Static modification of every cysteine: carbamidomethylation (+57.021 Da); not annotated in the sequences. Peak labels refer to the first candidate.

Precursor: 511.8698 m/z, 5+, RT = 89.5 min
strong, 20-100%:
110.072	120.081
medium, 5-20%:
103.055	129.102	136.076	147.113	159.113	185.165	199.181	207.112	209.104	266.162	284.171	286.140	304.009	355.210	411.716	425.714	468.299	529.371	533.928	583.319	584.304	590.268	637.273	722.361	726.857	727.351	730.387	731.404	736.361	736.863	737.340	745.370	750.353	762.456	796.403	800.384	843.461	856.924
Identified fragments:
147.113: y1
284.171: y2
355.210: y3
468.299: y4
583.319: y5
730.387: y6
843.461: y7
737.340: b6
425.714: b7 2+
736.361: b12 2+
800.384: b13 2+
533.928: b13 3+
856.924: b14 2+
129.102: y1-H2O
266.162: y2-H2O
727.351: b12-H2O 2+
207.112: a2
209.104: int. AH
110.072: immonium H
120.081: immonium F
736.863: b12 2+ 13C
Proposed peptide: FSVHHEIIDQQHQILFDLAHK
Posterior probability: 99%
Mods: none; Chemical formula: C117H175N33O32; Calculated monoisotopic mass: 2554.3081 Da; Error: +1.8 ppm; Cleavages seen: 11 of 20; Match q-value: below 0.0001

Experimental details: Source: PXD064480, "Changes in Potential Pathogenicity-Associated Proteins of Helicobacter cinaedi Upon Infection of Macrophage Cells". Sample organism: Helicobacter cinaedi CCUG 18818 = ATCC BAA-847. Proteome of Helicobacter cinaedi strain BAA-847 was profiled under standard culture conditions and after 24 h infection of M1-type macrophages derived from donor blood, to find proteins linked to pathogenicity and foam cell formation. Sample details: strain: ATCC BAA-847. Cleaved with trypsin. Instrument used: Q Exactive HF.